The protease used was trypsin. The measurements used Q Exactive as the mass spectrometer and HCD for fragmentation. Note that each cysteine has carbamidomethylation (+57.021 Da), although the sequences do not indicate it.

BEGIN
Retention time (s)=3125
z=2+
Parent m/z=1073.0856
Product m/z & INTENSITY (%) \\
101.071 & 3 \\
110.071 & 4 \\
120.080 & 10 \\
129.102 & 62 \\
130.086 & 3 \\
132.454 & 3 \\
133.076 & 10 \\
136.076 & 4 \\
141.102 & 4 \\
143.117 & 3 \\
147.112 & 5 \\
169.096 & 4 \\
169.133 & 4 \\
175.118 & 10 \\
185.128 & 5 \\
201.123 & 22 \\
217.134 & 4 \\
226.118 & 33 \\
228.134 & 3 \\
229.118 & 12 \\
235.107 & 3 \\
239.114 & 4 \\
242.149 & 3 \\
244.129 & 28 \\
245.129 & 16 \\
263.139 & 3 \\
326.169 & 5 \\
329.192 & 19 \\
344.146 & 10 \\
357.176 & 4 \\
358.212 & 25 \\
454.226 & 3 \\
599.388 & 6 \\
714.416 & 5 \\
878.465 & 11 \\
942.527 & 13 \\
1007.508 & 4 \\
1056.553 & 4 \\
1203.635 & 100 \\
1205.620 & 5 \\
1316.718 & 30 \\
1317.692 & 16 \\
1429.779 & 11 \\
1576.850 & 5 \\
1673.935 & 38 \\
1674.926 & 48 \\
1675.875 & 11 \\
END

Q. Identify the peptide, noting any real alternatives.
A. DLDKPFLLPVESVYSIPGR (99%)

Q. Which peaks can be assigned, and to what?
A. immonium F = 120.080, immonium Y = 136.076, y1 = 175.118, a2 = 201.123, PF-CO internal = 217.134, b2 = 229.118, DK internal = 244.129, PF internal = 245.129, VY internal = 263.139, PVE internal = 326.169, y3 = 329.192, b3 = 344.146, PFL internal = 358.212, b4-H2O = 454.226, y8 = 878.465, b8 = 942.527, y9 = 1007.508, y11 = 1203.635, y12 = 1316.718, y13 = 1429.779, y14 = 1576.850, y15 = 1673.935, y15 iso1 = 1674.926

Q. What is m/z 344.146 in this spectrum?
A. m/z 344.146, ion b3, the first 3 residues (DLD), charge 1+.